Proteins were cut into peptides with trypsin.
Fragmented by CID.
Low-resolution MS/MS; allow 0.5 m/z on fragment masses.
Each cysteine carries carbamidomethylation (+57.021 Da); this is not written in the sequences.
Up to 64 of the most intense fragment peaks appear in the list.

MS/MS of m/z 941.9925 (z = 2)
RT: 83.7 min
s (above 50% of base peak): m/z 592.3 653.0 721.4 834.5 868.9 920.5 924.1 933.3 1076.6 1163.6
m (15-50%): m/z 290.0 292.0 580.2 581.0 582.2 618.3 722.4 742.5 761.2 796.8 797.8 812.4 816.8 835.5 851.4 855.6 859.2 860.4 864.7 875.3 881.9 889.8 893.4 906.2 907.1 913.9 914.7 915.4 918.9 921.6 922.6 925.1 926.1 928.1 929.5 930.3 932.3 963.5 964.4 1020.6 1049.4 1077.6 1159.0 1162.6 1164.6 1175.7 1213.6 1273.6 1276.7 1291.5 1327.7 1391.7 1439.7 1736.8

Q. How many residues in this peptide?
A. The peptide has 16 residues.

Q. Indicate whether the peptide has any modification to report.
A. The answer is no.

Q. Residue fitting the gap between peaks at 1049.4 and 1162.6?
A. The spacing comes out at 113.2. That corresponds to leucine or isoleucine (L/I), residue mass 113.1.

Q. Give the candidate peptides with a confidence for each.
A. YSLQDTVLELEFQGIK
Probability: 99%

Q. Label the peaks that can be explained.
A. [(592.3, "y5"), (721.4, "y6"), (834.5, "y7"), (963.5, "y8"), (1076.6, "y9"), (1175.7, "y10"), (1276.7, "y11"), (1391.7, "y12"), (816.8, "y14 2+"), (860.4, "y15 2+"), (920.5, "b8"), (1049.4, "b9"), (1162.6, "b10"), (1736.8, "b15"), (1273.6, "b11-H2O"), (933.3, "prec-H2O 2+"), (722.4, "y6 iso1"), (835.5, "y7 iso1"), (921.6, "b8 iso1"), (1077.6, "y9 iso1")]

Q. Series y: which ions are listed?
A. y5, y6, y7, y8, y9, y10, y11, y12, y14 and y15.